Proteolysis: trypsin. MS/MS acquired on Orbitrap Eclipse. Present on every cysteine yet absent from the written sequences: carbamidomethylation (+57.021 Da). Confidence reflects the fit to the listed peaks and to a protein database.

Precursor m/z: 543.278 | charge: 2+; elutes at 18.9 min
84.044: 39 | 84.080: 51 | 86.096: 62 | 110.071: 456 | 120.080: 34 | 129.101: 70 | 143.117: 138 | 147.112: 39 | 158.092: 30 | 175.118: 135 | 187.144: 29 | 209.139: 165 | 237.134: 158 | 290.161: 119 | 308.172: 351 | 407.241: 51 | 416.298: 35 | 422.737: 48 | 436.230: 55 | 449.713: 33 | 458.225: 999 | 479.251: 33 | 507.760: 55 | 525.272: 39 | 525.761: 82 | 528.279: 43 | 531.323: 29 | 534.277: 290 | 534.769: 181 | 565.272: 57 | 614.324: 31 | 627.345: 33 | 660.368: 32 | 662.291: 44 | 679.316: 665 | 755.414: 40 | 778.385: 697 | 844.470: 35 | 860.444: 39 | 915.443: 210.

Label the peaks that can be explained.
458.225 y7²⁺, 778.385 y6, 679.316 y5, 110.071 immonium H, 308.172 b3, 534.277 precursor-H2O²⁺, 915.443 y7, 534.769 precursor-NH3²⁺, 209.139 int. VH-CO, 237.134 int. VH, 143.117 a2, 175.118 y1, 290.161 b3-H2O, 565.272 y4, 507.760 y8²⁺, 436.230 y3, 407.241 b4, 662.291 y5-NH3, 84.044 immonium E-H2O, 120.080 immonium F, 449.713 y7-NH3²⁺, 158.092 y1-NH3

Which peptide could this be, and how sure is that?
AVHVNENFR
How sure: very high, 99%